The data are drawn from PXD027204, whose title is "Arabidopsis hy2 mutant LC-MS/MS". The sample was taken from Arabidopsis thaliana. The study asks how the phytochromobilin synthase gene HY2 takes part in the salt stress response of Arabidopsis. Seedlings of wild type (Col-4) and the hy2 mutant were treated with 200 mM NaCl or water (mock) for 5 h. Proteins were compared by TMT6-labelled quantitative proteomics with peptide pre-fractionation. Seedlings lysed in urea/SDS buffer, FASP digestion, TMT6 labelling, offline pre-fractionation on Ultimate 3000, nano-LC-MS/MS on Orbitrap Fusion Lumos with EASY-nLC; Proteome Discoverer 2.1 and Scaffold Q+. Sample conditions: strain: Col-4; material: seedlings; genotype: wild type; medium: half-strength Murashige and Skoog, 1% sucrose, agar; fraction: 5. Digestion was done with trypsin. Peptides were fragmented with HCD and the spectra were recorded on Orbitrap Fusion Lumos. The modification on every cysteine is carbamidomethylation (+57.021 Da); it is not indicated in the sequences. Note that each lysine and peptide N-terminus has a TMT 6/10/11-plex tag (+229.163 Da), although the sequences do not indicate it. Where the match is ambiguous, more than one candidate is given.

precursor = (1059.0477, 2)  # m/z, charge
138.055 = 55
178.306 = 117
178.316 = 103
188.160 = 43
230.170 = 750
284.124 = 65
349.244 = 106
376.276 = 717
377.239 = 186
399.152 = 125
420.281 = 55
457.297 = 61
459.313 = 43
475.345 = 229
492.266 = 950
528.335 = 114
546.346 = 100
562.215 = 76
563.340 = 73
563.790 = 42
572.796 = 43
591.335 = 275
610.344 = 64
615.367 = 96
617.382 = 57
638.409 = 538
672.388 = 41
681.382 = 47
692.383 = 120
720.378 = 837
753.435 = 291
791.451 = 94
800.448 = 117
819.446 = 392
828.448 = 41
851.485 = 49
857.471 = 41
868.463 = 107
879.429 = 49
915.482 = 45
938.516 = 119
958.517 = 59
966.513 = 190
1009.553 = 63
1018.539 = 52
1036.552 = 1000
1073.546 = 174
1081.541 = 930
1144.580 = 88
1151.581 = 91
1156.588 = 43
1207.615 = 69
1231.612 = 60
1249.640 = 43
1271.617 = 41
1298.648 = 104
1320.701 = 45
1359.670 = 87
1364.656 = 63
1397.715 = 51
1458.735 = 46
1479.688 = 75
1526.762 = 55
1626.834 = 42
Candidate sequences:
- FDVEVFDPADDYVK	0.99
Formula: C93[13C]8H147N17[15N]2O30; Explained intensity: 80%; Cleavages seen: 12 of 13; From protein: Probable phosphoglucomutase, cytoplasmic 1 (At1g23190, O49299); Species: Arabidopsis thaliana; Neutral mass: 2116.081 Da
Marked peaks:
whole tag 230.170
int(DPA) 284.124
a1 349.244
y1 376.276
b1 377.239
int(DPAD) 399.152
y2 475.345
b2 492.266
int(PADDY) 562.215
a3 563.340
b3 591.335
y3 638.409
a4 692.383
b4 720.378
y4 753.435
a5 791.451
b5 819.446
y5 868.463
a6 938.516
b6 966.513
y7-H2O 1018.539
y7 1036.552
b7 1081.541
y8 1151.581
b9-H2O 1231.612
b9 1249.640
y9 1298.648
b10 1364.656
y10 1397.715
b11 1479.688
y11 1526.762